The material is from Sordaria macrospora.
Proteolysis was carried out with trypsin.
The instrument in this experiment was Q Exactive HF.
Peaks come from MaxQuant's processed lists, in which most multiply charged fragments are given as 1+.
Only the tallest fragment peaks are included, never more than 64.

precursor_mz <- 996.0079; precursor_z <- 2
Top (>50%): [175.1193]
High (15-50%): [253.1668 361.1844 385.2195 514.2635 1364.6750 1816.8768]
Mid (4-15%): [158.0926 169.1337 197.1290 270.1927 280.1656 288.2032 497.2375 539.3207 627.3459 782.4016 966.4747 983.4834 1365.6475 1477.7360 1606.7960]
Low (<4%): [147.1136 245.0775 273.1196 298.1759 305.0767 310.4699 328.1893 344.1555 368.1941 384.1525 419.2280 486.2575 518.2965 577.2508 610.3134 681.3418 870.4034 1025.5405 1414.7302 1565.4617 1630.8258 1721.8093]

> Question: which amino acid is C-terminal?
Arginine, symbol R.

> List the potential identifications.
  LRDEIPTAEYLISEADR (confident, 99%)

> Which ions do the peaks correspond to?
y1-NH3 158.0926 | y1 175.1193 | internal DE 245.0775 | b2-NH3 253.1668 | b2 270.1927 | y2-NH3 273.1196 | y3-NH3 344.1555 | y3 361.1844 | b3-NH3 368.1941 | b3 385.2195 | b4-NH3 497.2375 | b4 514.2635 | y5 577.2508 | b5-NH3 610.3134 | b5 627.3459 | y8 966.4747 | b9 1025.5405 | y12 1364.6750 | b12 1414.7302 | y13 1477.7360 | y14 1606.7960 | b14 1630.8258 | y15 1721.8093 | b16 1816.8768

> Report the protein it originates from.
Biotin carboxylase (SMACR_09567, A0A8S8ZG96), residues 1365 to 1381.

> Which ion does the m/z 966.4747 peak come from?
Assignment for m/z 966.4747: y8, i.e. the last 8 residues (YLISEADR), charge 1+.

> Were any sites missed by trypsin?
After R2; 1 in total.